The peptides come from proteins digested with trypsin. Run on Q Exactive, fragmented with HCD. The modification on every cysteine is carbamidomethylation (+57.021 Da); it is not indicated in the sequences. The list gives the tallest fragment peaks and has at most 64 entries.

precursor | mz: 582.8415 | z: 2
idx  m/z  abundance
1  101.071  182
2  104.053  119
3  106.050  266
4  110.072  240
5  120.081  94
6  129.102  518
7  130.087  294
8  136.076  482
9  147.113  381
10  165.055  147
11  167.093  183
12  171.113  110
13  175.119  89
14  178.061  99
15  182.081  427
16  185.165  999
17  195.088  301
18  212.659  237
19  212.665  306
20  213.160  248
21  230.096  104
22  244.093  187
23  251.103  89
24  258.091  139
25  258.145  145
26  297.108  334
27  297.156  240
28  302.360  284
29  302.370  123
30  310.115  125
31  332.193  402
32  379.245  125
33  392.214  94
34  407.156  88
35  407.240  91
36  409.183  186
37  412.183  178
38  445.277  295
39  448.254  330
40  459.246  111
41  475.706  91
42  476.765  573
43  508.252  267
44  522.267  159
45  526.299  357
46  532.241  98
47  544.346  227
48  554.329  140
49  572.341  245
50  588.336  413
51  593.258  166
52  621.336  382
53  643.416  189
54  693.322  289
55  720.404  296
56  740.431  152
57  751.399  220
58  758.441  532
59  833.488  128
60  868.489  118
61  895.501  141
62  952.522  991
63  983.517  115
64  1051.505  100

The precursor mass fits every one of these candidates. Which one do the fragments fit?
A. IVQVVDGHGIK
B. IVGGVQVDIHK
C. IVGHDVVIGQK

Select C (IVGHDVVIGQK). Matched b and y ions by option: 5 for A, 8 for B and 17 for C.

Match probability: 0.99
Fragment annotation: 101.071 Imm-Q, 110.072 Imm-H, 129.102 y1-H2O, 130.087 y1-NH3, 147.113 y1, 167.093 internal GH-CO, 171.113 internal IG, 185.165 a2, 195.088 internal GH, 213.160 b2, 258.145 y2-NH3, 310.115 internal GHD, 332.193 y3, 379.245 a4, 407.240 b4, 409.183 internal VGHD, 445.277 y4, 448.254 y8++, 476.765 y9++, 522.267 b5, 526.299 y10++, 544.346 y5, 621.336 b6, 643.416 y6, 720.404 b7, 740.431 y7-H2O, 758.441 y7, 833.488 b8, 895.501 y8, 952.522 y9